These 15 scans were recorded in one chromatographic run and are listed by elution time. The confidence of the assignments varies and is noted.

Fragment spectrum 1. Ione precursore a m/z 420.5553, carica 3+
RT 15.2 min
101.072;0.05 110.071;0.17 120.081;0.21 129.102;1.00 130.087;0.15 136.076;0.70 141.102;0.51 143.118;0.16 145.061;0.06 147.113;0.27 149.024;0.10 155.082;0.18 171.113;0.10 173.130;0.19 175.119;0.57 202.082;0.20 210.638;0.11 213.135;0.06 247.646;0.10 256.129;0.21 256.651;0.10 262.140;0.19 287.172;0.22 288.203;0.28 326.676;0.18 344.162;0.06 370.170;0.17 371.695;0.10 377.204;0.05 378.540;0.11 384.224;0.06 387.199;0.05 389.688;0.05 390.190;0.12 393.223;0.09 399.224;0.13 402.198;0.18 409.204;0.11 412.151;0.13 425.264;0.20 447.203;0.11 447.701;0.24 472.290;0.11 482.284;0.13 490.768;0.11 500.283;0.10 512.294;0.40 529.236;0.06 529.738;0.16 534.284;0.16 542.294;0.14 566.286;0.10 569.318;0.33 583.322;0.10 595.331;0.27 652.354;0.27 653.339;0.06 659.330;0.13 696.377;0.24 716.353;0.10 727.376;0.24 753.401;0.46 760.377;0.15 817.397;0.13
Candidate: unidentified

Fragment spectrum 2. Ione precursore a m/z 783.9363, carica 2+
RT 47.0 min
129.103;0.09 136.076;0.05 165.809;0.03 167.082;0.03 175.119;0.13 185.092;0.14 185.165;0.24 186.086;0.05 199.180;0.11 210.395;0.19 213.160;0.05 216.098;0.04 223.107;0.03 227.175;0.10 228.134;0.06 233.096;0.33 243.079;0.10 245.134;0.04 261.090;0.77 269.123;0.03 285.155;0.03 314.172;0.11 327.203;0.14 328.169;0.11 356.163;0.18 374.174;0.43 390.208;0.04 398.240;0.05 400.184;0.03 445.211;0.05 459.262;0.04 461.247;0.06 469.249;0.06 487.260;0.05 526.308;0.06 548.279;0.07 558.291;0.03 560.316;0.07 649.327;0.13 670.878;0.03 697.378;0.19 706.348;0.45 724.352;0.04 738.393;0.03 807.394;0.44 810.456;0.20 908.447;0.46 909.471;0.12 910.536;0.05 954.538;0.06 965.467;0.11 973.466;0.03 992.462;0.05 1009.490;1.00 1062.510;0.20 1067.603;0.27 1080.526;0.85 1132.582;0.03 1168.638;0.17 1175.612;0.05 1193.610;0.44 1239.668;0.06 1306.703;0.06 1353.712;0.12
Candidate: VINATGTVIHTNLGR via the M+1 peak
Confidence in the match: highly likely, 90%
Annotation: 175.119 = y1, 185.165 = a2, 213.160 = b2, 327.203 = b3, 398.240 = b4, 459.262 = y4, 560.316 = y5, 697.378 = y6, 810.456 = y7, 1067.603 = y10, 1168.638 = y11, 1239.668 = y12, 1353.712 = y13

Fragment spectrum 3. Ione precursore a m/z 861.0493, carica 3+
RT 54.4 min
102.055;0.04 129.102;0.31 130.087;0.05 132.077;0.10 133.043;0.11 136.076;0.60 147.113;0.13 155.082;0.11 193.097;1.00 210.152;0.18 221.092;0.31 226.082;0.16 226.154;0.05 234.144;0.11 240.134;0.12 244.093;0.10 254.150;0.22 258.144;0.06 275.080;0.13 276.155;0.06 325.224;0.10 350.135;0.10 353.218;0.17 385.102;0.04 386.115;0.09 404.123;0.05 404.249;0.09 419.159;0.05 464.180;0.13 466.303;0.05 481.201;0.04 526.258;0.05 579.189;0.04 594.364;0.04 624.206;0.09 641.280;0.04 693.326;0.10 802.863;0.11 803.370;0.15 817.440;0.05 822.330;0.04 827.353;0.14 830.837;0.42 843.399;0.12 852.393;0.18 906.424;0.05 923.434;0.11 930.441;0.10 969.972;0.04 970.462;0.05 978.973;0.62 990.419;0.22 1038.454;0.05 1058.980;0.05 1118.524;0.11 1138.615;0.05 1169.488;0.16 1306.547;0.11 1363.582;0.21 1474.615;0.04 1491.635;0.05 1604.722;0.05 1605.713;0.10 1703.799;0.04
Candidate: GYENC[+57.0215]PGVVLQGHMDMVC[+57.0215]EKEK via the M+1 peak
Confidence in the match: almost certain, 99%
Annotation: 102.055 = imm. E, 129.102 = y1-H2O, 130.087 = y1-NH3, 133.043 = imm. C(cam), 136.076 = imm. Y, 147.113 = y1, 155.082 = internal-PG, 193.097 = a2, 221.092 = b2, 226.082 = internal-EN-H2O, 244.093 = internal-EN, 254.150 = internal-PGV, 258.144 = y2-H2O, 275.080 = internal-NC[+57.0215], 276.155 = y2, 350.135 = b3, 353.218 = internal-PGVV, 386.115 = internal-ENC[+57.0215]-H2O, 404.123 = internal-ENC[+57.0215], 404.249 = y3, 464.180 = b4, 466.303 = internal-PGVVL, 594.364 = internal-PGVVLQ, 624.206 = b5, 693.326 = y5, 802.863 = y13^2, 803.370 = y13^2+i, 843.399 = y14-H2O^2, 852.393 = y14^2, 923.434 = y7, 930.441 = y16^2, 969.972 = y17-H2O^2, 970.462 = y17-NH3^2, 978.973 = y17^2, 1038.454 = y8, 1058.980 = y18^2, 1169.488 = y9, 1306.547 = y10, 1363.582 = y11, 1474.615 = y12-NH3, 1491.635 = y12, 1604.722 = y13, 1605.713 = y13+i, 1703.799 = y14

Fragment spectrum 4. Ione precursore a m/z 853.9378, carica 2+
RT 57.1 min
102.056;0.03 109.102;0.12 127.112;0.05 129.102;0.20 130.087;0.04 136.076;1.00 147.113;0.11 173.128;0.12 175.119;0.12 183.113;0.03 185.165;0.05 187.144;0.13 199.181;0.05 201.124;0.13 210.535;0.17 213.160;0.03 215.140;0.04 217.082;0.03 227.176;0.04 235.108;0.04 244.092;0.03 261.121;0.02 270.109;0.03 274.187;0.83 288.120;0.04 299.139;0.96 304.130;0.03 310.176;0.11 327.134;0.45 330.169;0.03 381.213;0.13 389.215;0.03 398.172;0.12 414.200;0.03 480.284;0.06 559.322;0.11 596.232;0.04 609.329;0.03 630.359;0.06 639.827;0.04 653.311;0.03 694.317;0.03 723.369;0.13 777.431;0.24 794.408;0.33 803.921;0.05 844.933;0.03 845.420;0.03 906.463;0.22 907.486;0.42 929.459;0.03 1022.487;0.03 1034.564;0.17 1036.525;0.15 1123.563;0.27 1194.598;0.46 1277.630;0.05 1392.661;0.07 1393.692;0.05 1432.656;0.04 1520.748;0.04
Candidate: VTIDNEKEFAGIDVR via the M+1 peak
Confidence in the match: almost certain, 99%
Annotation: 102.056 = imm. E, 173.128 = a2, 175.119 = y1, 183.113 = b2-H2O, 201.124 = b2, 274.187 = y2, 330.169 = internal-TID, 389.215 = y3, 559.322 = y5, 630.359 = y6, 777.431 = y7, 844.933 = prec-NH3^2, 906.463 = y8, 929.459 = b8, 1034.564 = y9

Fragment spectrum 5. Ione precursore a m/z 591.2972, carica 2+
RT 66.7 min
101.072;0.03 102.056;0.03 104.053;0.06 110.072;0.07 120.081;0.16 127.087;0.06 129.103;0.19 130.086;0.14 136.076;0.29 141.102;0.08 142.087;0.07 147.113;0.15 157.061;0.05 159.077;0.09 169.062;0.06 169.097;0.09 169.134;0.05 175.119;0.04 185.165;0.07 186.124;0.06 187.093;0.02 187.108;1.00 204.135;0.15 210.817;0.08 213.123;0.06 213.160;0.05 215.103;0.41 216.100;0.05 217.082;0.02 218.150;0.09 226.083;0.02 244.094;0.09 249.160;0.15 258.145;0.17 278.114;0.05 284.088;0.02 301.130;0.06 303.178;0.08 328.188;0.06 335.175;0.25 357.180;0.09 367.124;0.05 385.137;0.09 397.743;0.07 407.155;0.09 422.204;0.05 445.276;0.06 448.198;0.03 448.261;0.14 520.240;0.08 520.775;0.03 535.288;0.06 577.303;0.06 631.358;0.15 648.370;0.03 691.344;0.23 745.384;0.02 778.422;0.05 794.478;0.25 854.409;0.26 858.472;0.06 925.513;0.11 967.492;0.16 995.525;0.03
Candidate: DVLYNELM[+57.0215]K
Confidence in the match: about even, 40%
Not ruled out: DVLYNELMK[+57.0215] [less likely, 35%]
Annotation (best match): 102.056 = imm. E, 104.053 = imm. M, 129.103 = y1-H2O, 130.086 = y1-NH3, 136.076 = imm. Y, 147.113 = y1, 185.165 = internal-VL-CO, 187.108 = a2, 213.160 = internal-VL, 215.103 = b2, 216.100 = internal-NE-CO, 226.083 = internal-NE-H2O, 244.094 = internal-NE, 278.114 = internal-YN, 328.188 = b3, 335.175 = y2, 357.180 = internal-NEL, 407.155 = internal-YNE, 448.261 = y3, 520.240 = internal-LYNE, 577.303 = y4, 691.344 = y5, 854.409 = y6, 967.492 = y7

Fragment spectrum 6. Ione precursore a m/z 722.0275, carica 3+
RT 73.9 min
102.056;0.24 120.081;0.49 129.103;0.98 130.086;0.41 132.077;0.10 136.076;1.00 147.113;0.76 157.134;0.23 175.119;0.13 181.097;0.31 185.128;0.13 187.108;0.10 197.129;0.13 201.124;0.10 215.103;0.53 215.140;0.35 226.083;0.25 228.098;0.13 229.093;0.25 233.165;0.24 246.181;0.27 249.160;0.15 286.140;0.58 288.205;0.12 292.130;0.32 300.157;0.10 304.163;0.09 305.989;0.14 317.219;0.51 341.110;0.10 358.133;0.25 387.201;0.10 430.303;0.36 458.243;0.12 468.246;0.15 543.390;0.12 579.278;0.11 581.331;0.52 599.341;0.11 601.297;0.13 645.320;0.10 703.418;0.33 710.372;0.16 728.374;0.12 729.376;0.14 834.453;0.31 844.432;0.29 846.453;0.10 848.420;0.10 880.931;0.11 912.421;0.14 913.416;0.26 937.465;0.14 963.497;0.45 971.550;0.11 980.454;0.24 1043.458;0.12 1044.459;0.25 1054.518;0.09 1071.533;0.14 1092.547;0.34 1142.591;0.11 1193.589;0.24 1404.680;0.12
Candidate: ELKDIENQTEEMC[+57.0215]LLAVK via the M+1 peak
Confidence in the match: almost certain, 99%
Annotation: 102.056 = a1, 129.103 = y1-H2O, 130.086 = y1-NH3, 147.113 = y1, 215.140 = a2, 246.181 = y2, 317.219 = y3, 430.303 = y4, 458.243 = internal-C[+57.0215]LLA, 468.246 = b4-H2O, 543.390 = y5, 581.331 = b5-H2O, 599.341 = b5, 703.418 = y6, 710.372 = b6-H2O, 834.453 = y7, 963.497 = y8, 1071.533 = b9, 1092.547 = y9, 1193.589 = y10

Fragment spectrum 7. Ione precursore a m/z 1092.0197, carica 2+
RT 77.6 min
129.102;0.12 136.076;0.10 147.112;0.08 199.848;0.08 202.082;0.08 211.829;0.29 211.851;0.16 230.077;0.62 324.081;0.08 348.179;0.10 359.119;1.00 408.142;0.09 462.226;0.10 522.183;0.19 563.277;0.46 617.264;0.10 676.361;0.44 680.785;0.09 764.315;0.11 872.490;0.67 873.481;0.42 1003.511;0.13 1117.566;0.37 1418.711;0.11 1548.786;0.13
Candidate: NDEYLESTINMPVITNSNK via the M+1 peak
Confidence in the match: almost certain, 99%
Annotation: 129.102 = y1-H2O, 136.076 = imm. Y, 147.112 = y1, 202.082 = a2, 230.077 = b2, 359.119 = b3, 408.142 = internal-DEY, 462.226 = y4, 522.183 = b4, 563.277 = y5, 617.264 = b5-H2O, 676.361 = y6, 764.315 = b6, 872.490 = y8, 1003.511 = y9, 1117.566 = y10, 1418.711 = y13

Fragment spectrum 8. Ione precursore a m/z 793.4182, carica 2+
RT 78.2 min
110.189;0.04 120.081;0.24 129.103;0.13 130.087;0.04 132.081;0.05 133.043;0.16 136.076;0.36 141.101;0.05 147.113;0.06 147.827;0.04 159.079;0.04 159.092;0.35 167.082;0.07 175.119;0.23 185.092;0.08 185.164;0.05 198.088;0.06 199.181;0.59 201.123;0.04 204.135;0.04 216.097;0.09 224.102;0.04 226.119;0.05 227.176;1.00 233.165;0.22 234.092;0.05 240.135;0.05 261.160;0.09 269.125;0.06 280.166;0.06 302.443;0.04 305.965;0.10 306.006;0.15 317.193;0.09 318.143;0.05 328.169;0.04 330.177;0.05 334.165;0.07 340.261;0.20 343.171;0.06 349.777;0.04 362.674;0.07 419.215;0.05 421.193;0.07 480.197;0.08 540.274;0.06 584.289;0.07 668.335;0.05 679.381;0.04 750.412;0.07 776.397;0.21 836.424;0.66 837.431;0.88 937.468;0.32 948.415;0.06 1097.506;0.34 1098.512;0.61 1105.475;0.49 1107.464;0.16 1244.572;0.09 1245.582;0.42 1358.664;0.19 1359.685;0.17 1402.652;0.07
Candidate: LILFC[+57.0215]TPAGATYTR via the M+2 peak
Confidence in the match: almost certain, 99%
Annotation: 120.081 = imm. F, 133.043 = imm. C(cam), 136.076 = imm. Y, 175.119 = y1, 199.181 = a2, 226.119 = internal-PAG, 227.176 = b2, 340.261 = b3, 421.193 = internal-LFC[+57.0215], 540.274 = y4, 668.335 = y6, 836.424 = y8, 837.431 = y8+i, 937.468 = y9, 1097.506 = y10, 1098.512 = y10+i, 1244.572 = y11, 1245.582 = y11+i

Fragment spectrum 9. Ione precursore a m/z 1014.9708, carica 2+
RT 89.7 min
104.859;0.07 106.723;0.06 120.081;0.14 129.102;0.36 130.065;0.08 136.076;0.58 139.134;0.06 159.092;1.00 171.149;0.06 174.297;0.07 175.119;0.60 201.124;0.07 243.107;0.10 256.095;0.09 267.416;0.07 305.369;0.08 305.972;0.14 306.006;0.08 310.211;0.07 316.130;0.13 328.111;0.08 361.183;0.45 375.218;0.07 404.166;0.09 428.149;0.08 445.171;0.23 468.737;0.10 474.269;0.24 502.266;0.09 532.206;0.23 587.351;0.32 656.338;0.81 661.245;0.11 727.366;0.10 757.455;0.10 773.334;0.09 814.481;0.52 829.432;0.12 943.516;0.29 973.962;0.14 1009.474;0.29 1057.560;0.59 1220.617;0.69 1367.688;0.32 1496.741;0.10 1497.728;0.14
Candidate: TDWEEFYNEGGIIIADR via the M+1 peak
Confidence in the match: almost certain, 99%
Annotation: 120.081 = imm. F, 136.076 = imm. Y, 159.092 = imm. W, 175.119 = y1, 316.130 = internal-WE, 361.183 = y3, 445.171 = internal-WEE, 474.269 = y4, 532.206 = b4, 587.351 = y5, 661.245 = b5, 757.455 = y7, 814.481 = y8, 943.516 = y9, 1057.560 = y10, 1220.617 = y11, 1367.688 = y12, 1496.741 = y13

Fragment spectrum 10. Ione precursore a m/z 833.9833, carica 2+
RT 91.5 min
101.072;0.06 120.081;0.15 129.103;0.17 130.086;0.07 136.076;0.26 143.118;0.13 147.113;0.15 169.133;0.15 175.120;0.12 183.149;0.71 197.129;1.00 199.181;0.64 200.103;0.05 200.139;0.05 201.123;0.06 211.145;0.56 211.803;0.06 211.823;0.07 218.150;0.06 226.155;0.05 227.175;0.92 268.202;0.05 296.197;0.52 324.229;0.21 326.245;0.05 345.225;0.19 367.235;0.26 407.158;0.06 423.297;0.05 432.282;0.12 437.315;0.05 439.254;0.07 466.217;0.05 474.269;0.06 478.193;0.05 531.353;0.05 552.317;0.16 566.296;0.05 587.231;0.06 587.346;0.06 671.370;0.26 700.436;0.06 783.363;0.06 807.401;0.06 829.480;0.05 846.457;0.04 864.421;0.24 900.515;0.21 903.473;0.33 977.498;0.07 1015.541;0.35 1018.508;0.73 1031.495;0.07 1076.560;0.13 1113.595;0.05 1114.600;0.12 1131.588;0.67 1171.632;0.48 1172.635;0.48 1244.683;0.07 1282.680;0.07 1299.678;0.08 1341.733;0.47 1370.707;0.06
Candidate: LIVPILN[+0.9840]GEADVTIAK
Confidence in the match: almost certain, 99%
Annotation: 129.103 = y1-H2O, 130.086 = y1-NH3, 147.113 = y1, 199.181 = a2, 200.139 = y2-H2O, 201.123 = y2-NH3, 218.150 = y2, 227.175 = b2, 324.229 = internal-PIL, 326.245 = b3, 423.297 = b4, 432.282 = y4, 439.254 = internal-PILN[+0.9840], 531.353 = y5, 566.296 = y11^2, 671.370 = y13^2, 846.457 = y8, 903.473 = y9, 1018.508 = y10, 1113.595 = y11-H2O, 1131.588 = y11, 1244.683 = y12, 1341.733 = y13

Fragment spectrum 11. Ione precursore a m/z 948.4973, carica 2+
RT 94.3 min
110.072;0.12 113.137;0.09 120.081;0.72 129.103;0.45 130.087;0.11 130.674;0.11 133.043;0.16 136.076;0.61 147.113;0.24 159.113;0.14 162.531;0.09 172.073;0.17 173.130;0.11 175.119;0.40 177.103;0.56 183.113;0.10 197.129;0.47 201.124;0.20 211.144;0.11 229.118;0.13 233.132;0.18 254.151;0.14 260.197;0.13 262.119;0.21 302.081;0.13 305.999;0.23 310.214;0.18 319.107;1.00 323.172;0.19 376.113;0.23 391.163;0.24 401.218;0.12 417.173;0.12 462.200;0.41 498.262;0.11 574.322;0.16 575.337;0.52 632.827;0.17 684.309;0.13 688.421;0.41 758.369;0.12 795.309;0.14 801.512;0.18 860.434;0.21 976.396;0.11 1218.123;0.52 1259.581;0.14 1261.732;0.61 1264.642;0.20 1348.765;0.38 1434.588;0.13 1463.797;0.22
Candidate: GNM[+15.9949]IDSPSYIIILSDIK via the M+1 peak
Confidence in the match: almost certain, 99%
Annotation: 129.103 = y1-H2O, 130.087 = y1-NH3, 136.076 = imm. Y, 147.113 = y1, 172.073 = b2, 260.197 = y2, 302.081 = b3-NH3, 319.107 = b3, 574.322 = internal-PSYII, 575.337 = y5, 688.421 = y6, 801.512 = y7, 1261.732 = y11, 1348.765 = y12, 1463.797 = y13

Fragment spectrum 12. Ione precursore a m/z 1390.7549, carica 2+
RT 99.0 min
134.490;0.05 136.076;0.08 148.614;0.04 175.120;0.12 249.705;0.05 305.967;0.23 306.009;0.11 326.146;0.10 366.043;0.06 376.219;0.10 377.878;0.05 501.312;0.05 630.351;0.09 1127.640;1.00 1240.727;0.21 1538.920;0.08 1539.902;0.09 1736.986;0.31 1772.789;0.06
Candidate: VIYIDNPNNPTGQIIPLSSIENIVR via the M+1 peak
Confidence in the match: highly likely, 85%
Annotation: 136.076 = imm. Y, 175.120 = y1, 326.146 = internal-NPN, 376.219 = b3, 501.312 = y4, 630.351 = y5, 1127.640 = y10, 1240.727 = y11, 1538.920 = y14, 1736.986 = y16

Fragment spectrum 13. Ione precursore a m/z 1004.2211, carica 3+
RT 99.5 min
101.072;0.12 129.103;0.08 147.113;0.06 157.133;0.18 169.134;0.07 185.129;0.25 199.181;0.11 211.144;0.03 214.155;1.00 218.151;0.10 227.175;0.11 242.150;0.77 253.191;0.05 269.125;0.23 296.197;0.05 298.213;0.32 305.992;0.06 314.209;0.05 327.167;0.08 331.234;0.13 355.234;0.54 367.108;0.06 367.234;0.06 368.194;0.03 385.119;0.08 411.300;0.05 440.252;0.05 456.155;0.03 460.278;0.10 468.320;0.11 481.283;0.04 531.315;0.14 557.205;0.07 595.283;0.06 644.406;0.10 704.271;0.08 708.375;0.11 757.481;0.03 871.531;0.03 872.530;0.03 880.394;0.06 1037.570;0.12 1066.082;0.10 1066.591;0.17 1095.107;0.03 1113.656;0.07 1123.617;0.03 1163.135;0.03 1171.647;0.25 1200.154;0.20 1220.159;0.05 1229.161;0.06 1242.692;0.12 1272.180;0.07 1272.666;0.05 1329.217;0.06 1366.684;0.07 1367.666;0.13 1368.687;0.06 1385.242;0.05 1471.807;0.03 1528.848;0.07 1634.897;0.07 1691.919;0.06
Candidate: [+57.0215]-AIILSNPGNPTGAIYTKEELNILAEIAK
Confidence in the match: more likely than not, 70%
Annotation: 101.072 = a1, 129.103 = y1-H2O, 147.113 = y1, 157.133 = internal-AI-CO, 185.129 = internal-AI, 199.181 = internal-II-CO, 214.155 = a2, 218.151 = y2, 227.175 = internal-II, 242.150 = b2, 269.125 = internal-NPG, 298.213 = internal-ILA, 314.209 = y3-NH3, 327.167 = internal-PTGA, 331.234 = y3, 355.234 = b3, 440.252 = internal-PTGAI, 460.278 = y4, 468.320 = b4, 531.315 = y5, 644.406 = y6, 757.481 = y7, 871.531 = y8, 1037.570 = y19^2, 1113.656 = y10, 1163.135 = y22-NH3^2, 1171.647 = y22^2, 1220.159 = y23-NH3^2, 1242.692 = y11, 1272.180 = y24^2, 1385.242 = y26^2, 1634.897 = y14

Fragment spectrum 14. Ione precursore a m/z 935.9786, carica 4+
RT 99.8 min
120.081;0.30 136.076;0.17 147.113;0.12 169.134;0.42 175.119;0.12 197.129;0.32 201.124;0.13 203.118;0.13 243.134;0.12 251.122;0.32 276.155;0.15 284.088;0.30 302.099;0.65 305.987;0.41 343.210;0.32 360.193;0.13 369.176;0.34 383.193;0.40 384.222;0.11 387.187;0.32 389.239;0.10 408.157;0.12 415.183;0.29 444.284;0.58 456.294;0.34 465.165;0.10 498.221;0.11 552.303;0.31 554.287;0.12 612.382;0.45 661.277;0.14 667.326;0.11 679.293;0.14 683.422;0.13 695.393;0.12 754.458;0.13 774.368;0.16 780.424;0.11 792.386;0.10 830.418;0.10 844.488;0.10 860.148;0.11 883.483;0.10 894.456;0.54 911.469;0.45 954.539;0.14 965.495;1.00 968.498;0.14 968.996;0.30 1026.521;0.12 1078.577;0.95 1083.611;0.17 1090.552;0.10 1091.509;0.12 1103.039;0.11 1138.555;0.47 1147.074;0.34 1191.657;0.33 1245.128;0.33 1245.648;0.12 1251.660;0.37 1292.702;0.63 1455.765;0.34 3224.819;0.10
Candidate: FMEIVNKFEIPVIEDNPYGDLRFEGETLPSLK via the M+1 peak
Confidence in the match: highly likely, 90%
Annotation: 120.081 = imm. F, 136.076 = imm. Y, 147.113 = y1, 251.122 = a2, 408.157 = b3, 444.284 = y4, 554.287 = internal-PVIED, 695.393 = y12^2, 830.418 = y22^3, 844.488 = y8, 894.456 = b15-NH3^2, 911.469 = y16^2, 968.498 = y17^2, 968.996 = y17^2+i, 1138.555 = b9, 1147.074 = y20^2, 1245.128 = y22^2, 1251.660 = b10

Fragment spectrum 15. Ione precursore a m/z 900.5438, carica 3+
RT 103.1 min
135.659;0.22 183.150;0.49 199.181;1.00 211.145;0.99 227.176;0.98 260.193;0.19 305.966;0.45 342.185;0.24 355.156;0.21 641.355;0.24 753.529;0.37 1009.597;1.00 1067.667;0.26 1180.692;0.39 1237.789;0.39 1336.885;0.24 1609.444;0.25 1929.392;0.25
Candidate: ILLPIMPENVELVGLEGKPLALLVK via the M+1 peak
Confidence in the match: about even, 60%
Annotation: 183.150 = internal-LP-CO, 199.181 = a2, 211.145 = internal-LP, 227.176 = b2, 342.185 = internal-PIM, 753.529 = y7, 1009.597 = y19^2, 1067.667 = y10, 1237.789 = y12

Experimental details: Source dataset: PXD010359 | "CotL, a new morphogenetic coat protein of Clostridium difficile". The sample material stems from Clostridioides difficile 630. Sample conditions: strain: 630; material: spores; extract: total spore proteins, urea 8 M. The proteins had been digested by trypsin. Fragmentation by HCD; spectra measured on Q Exactive HF.